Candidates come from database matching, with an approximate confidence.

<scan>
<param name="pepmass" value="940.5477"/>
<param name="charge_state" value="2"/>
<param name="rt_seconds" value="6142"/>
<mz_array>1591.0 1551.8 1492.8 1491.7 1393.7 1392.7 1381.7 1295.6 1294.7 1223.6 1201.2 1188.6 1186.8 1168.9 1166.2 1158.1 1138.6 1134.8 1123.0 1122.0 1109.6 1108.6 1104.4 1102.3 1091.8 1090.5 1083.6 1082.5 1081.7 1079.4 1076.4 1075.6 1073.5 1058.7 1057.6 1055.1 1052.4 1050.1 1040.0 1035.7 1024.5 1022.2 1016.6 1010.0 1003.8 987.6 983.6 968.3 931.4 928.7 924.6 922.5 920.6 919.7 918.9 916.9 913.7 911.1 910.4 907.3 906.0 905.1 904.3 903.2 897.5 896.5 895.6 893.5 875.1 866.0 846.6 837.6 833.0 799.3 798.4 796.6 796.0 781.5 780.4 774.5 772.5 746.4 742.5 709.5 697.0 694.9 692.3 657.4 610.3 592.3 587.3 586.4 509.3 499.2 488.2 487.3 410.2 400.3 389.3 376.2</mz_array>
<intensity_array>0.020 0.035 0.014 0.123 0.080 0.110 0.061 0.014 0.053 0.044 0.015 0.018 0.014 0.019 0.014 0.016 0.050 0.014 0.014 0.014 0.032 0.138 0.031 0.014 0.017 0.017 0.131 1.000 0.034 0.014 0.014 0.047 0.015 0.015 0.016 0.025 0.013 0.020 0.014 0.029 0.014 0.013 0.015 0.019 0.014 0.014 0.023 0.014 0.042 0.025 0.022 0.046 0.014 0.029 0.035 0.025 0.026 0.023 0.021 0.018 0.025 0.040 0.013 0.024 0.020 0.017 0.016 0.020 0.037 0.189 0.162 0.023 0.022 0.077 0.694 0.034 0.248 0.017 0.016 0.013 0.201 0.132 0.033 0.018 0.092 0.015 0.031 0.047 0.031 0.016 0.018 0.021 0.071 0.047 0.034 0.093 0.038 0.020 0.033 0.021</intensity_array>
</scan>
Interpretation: [+229.1629]-VAVSADPNVPNVVVTGL
ID confidence: almost certain
Could also be: nothing close
Modifications: a TMT 6/10/11-plex tag on the N-terminus | Molecular formula: C81[13C]4H143N20[15N]O26 | Calculated monoisotopic mass: 1879.0618 Da | Precursor error: +10.1 ppm | Bond coverage: 9 of 16 | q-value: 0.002 | Protein match: Rho GDP-dissociation inhibitor 1 (ARHGDIA, P52565) | Measured neutral mass: 1879.081 Da | Peptide ends: one end was not made by the enzyme | Stretches of unproven order: A2-V3, P7-N8, P10-V12, V14-L17
Fragment annotation: 389.3 y(4), 798.4 y(8), 1108.6 y(11), 1223.6 y(12), 1294.7 y(13), 1381.7 y(14), 1551.8 y(16), 499.2 b(3), 586.4 b(4), 657.4 b(5), 772.5 b(6), 983.6 b(8), 1082.5 b(9), 1392.7 b(12), 1491.7 b(13), 799.3 y(8) iso1, 1083.6 b(9) iso1, 1109.6 y(11) iso1, 1295.6 y(13) iso1, 1393.7 b(12) iso1, 1492.8 b(13) iso1

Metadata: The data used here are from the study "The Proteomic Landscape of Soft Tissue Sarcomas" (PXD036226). The sample analysed here came from Homo sapiens. Recorded for this sample: material: formalin-fixed paraffin-embedded tumour tissue; clinical group: soft tissue sarcoma; mixed: 10 sarcoma patient samples plus pooled reference; fraction: high-pH fraction 05. Proteins were subjected to digestion with trypsin. Measured on Orbitrap Fusion Lumos (CID). Low-resolution MS/MS; allow 0.5 m/z on fragment masses.